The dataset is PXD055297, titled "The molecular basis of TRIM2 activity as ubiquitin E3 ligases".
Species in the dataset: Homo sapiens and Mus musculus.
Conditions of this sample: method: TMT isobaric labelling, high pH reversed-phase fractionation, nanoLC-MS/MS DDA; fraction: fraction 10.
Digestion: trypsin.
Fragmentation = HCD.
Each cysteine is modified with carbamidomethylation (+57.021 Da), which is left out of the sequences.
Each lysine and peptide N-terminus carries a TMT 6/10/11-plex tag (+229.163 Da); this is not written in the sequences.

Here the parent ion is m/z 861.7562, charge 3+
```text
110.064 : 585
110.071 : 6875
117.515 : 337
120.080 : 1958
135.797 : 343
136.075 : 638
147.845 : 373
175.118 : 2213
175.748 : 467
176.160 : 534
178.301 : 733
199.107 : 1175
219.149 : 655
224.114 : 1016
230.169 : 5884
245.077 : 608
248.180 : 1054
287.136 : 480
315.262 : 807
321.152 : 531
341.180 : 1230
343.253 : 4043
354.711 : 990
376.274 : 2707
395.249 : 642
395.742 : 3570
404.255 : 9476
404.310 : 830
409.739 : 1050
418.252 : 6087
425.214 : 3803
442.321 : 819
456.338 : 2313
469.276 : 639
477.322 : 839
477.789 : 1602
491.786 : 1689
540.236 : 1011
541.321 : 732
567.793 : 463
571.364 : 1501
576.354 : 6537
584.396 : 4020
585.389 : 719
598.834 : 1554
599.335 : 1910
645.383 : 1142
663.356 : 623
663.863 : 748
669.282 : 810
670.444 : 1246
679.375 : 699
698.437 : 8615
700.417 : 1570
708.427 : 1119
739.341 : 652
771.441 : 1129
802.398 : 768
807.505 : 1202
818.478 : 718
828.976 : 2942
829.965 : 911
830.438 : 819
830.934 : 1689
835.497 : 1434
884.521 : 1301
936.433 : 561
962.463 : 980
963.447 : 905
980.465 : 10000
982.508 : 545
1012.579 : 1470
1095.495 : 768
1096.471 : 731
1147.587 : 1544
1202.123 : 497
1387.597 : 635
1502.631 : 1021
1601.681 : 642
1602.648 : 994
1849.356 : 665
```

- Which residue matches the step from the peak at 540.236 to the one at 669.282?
  They sit 129.046 apart, and that matches glutamate (E) (residue mass 129.043).

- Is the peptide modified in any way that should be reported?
  The answer is no.

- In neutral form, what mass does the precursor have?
  2582.247 Da, where the mass equals 3 times (m/z − 1.00728).

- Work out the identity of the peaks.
  - y1 +R, 175.118
- y3 +SY, 425.214
- y4 +D, 540.236
- y5 +E, 669.282
- y8 +PTI, 980.465
- y9 +D, 1095.495
- y11 +EY, 1387.597
- y12 +D, 1502.631
- y13 +V, 1601.681
- b1 +L, 343.253
- b2 +I, 456.338
- b3 +Q, 584.396
- b4 +N, 698.437
- b5 +H, 835.497
- b5++, 418.252
- b6++ +F, 491.786
- b7++ +V, 541.321
- b8++ +D, 598.834
- b9++ +E, 663.356
- b11++ +YD, 802.398
- y2-NH3, 321.152
- y8-H2O, 962.463
- y8-NH3, 963.447
- b5-NH3++, 409.739
- a1, 315.262
- a4, 670.444
- a5, 807.505
- internal PT, 199.107
- internal DE, 245.077
- imm. H, 110.071
- imm. F, 120.080
- imm. Y, 136.075
- cleaved tag, 230.169
- b8++ 13C, 599.335
- b9++ 13C, 663.863

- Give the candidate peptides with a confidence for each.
  LIQNHFVDEYDPTIEDSYR (prob. 99%)

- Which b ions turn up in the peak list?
  b1, b2, b3, b4, b5, b6, b7, b8, b9 and b11.

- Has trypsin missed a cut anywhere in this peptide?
  No site was missed.

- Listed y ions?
  y1, y3, y4, y5, y8, y9, y11, y12 and y13.

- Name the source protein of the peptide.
  GTPase HRas (HRAS, P01112, Homo sapiens), residues 23 to 41 (shared; other genes: 7).